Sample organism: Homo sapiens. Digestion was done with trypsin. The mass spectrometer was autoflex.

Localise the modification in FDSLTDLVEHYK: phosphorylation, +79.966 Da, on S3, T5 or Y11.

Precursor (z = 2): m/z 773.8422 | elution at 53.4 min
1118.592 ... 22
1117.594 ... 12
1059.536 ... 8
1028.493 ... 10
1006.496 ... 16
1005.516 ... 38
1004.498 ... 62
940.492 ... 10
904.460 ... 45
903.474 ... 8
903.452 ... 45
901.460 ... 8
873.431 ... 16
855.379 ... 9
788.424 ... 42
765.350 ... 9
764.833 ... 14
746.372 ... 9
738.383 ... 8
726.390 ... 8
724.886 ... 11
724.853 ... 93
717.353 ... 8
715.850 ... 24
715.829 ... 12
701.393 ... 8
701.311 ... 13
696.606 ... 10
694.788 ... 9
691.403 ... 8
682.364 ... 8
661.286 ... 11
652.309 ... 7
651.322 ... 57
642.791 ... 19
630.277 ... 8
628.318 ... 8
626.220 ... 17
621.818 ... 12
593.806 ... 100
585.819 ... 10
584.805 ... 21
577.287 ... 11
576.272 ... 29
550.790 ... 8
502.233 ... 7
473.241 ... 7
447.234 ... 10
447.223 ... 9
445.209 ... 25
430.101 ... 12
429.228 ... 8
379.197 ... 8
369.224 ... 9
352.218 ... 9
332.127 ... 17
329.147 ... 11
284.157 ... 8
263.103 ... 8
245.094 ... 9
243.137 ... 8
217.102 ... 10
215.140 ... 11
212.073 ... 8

The site of modification is S3; the peptide is FDS[Phospho]LTDLVEHYK. Take b3 at 430.101, y8 at 1004.498 and y9 at 1117.594: this evidence fits S3 and not T5. Fits S3, not Y11: y6 at 788.424, y7 at 903.452 and y8 at 1004.498.

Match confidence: 99%
Fragment annotation: {"y10-H3PO4++": 593.806, "parent-H3PO4++": 724.853, "y8": 1004.498, "y11-H3PO4++": 651.322, "y7 13C": 904.460, "y7": 903.452, "y6": 788.424, "y4": 576.272, "b4-H3PO4": 445.209, "y10++": 642.791, "b3-H3PO4": 332.127, "b5-H2O": 626.220, "b8-H3PO4": 873.431, "parent-H2O++": 764.833, "b3": 430.101, "y9": 1117.594, "internal LT": 215.140, "b6-H3PO4": 661.286, "y3": 447.234, "b2-H2O": 245.094, "y9-NH3++": 550.790, "b2": 263.103}